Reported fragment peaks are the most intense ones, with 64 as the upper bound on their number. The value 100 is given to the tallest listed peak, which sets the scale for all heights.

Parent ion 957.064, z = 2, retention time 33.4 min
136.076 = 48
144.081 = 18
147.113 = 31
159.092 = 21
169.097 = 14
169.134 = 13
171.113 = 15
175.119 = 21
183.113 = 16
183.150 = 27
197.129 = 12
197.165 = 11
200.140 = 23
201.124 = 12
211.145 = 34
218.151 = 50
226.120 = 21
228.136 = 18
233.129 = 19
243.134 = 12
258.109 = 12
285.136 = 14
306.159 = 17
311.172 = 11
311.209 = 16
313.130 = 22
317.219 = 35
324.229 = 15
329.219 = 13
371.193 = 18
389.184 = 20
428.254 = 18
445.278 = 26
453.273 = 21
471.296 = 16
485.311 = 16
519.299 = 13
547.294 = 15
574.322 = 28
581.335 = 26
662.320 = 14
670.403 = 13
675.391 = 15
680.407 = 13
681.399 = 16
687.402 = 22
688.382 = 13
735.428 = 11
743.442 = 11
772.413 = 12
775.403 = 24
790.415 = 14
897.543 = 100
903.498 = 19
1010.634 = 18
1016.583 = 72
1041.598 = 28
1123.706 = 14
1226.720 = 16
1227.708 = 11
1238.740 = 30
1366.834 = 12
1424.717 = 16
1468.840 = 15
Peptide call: KISSMKDLLPILEQVAK, 99%
Molecular formula: C86H153N21O25S
From protein: Chaperonin GroEL (groEL, A0A0K2G9S5)
Residues whose order the peaks leave open: K1-S3, S4-M5, P10-I11
Peaks accounted for:
y1: 147.113
internal-VA: 171.113
internal-LP-CO: 183.150
y2-H2O: 200.140
y2-NH3: 201.124
internal-LP: 211.145
y2: 218.151
internal-QV: 228.136
internal-LE: 243.134
internal-EQ: 258.109
b3-H2O: 311.209
y3: 317.219
internal-LLP: 324.229
b3: 329.219
internal-LEQ: 371.193
y4-NH3: 428.254
y4: 445.278
internal-PILE: 453.273
a5: 519.299
b5: 547.294
y5: 574.322
internal-PILEQ: 581.335
b12²⁺: 670.403
b6: 675.391
y6: 687.402
b7: 790.415
y8: 897.543
b8: 903.498
y9: 1010.634
b9: 1016.583
y10: 1123.706
b11: 1226.720
y11: 1238.740
y12: 1366.834
b13: 1468.840

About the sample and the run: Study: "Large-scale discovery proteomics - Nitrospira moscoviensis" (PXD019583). This one is from Nitrospira moscoviensis. Sample conditions: strain: M-1; genome: NZ_CP011801.1; material: cells; medium: NOB mineral salts medium with nitrite; setting: membrane bioreactor, steady state; extract: membrane protein fraction (DDM solubilised). Proteolysis was carried out with trypsin. MS used: Q Exactive.